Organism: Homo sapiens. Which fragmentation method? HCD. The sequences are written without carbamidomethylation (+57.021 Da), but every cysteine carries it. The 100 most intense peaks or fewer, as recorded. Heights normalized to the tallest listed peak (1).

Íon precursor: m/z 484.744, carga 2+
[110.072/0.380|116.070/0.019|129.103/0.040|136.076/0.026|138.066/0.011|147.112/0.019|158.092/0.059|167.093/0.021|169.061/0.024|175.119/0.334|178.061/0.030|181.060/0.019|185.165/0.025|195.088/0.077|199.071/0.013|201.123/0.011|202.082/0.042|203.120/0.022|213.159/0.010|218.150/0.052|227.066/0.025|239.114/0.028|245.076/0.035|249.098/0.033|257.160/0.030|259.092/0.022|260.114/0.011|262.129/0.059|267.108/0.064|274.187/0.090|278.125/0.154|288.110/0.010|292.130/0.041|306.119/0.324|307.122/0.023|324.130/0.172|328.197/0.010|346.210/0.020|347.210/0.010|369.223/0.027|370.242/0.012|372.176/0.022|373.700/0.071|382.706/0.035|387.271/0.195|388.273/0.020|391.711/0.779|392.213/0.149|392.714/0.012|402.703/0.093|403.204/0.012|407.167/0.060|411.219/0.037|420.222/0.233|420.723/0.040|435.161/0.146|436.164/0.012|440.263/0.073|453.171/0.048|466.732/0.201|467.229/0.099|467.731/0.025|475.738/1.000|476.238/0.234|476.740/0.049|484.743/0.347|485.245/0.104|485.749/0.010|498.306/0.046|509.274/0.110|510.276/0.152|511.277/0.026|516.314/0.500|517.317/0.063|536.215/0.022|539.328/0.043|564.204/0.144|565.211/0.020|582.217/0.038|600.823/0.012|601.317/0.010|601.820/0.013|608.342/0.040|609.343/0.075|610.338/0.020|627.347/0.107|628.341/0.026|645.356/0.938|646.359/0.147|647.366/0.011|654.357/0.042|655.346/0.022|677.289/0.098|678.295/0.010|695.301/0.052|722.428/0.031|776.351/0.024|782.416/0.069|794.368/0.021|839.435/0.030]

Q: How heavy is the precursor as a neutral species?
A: Subtract 1.00728 from the m/z and multiply the result by 2: 967.473 Da.

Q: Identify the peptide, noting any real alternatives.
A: EGHEELVR
Confidence in the match: secure, 99%

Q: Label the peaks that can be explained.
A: y1 at 175.119; y2 at 274.187; y3 at 387.271; y4 at 516.314; y5 at 645.356; y6 at 782.416; y6^2+ at 391.711; y7 at 839.435; y7^2+ at 420.222; b3 at 324.130; b4 at 453.171; b5 at 582.217; b6 at 695.301; b7 at 794.368; y1-17 at 158.092; y2-17 at 257.160; y3-17 at 370.242; y4-18 at 498.306; y5-18 at 627.347; y6-18^2+ at 382.706; y7-18^2+ at 411.219; b2-18 at 169.061; b3-18 at 306.119; b4-18 at 435.161; b5-18 at 564.204; b6-18 at 677.289; b7-18 at 776.351; prec-18^2+ at 475.738; prec^2+ at 484.743; int GH-28 at 167.093; int LV-28 at 185.165; int GH at 195.088; int LV at 213.159; int HE-28 at 239.114; int HE-18 at 249.098; int EE at 259.092; int HE at 267.108; int EEL at 372.176; immonium H at 110.072; b3-18 isotope at 307.122; y3 isotope at 388.273; y6^2+ isotope at 392.213; y6^2+ 2nd isotope at 392.714; y7^2+ isotope at 420.723; b4-18 isotope at 436.164; prec-18^2+ isotope at 476.238; prec-18^2+ 2nd isotope at 476.740; prec^2+ isotope at 485.245; prec^2+ 2nd isotope at 485.749; y4 isotope at 517.317; b5-18 isotope at 565.211; y5 isotope at 646.359; y5 2nd isotope at 647.366; b6-18 isotope at 678.295

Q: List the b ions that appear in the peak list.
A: b3, b4, b5, b6 and b7.